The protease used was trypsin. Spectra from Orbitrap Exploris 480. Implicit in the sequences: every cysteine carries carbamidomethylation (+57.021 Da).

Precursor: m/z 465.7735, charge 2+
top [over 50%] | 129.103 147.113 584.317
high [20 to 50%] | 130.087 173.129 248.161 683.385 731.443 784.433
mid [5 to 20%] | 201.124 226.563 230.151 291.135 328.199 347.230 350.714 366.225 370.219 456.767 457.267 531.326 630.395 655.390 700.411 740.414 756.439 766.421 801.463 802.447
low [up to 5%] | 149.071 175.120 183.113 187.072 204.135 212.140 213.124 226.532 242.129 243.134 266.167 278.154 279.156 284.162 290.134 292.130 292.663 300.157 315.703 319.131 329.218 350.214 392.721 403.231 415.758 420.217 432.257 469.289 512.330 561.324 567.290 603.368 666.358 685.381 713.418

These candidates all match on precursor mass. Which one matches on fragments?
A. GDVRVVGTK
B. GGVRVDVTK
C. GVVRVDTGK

B, that is, GGVRVDVTK.

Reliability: 95%
Fragment ions: 129.103 [y1-H2O] | 130.087 [y1-NH3] | 147.113 [y1] | 173.129 [internal VT-CO] | 183.113 [internal VT-H2O] | 201.124 [internal VT] | 230.151 [y2-H2O] | 248.161 [y2] | 292.663 [b6^2+] | 329.218 [y3-H2O] | 347.230 [y3] | 350.214 [y6-H2O^2+] | 370.219 [b4] | 392.721 [b8^2+] | 456.767 [parent-H2O^2+] | 457.267 [parent-H2O^2+ isotope] | 469.289 [b5] | 561.324 [y5] | 567.290 [b6-NH3] | 584.317 [b6] | 655.390 [a7] | 666.358 [b7-NH3] | 683.385 [b7] | 756.439 [a8] | 766.421 [b8-H2O] | 784.433 [b8]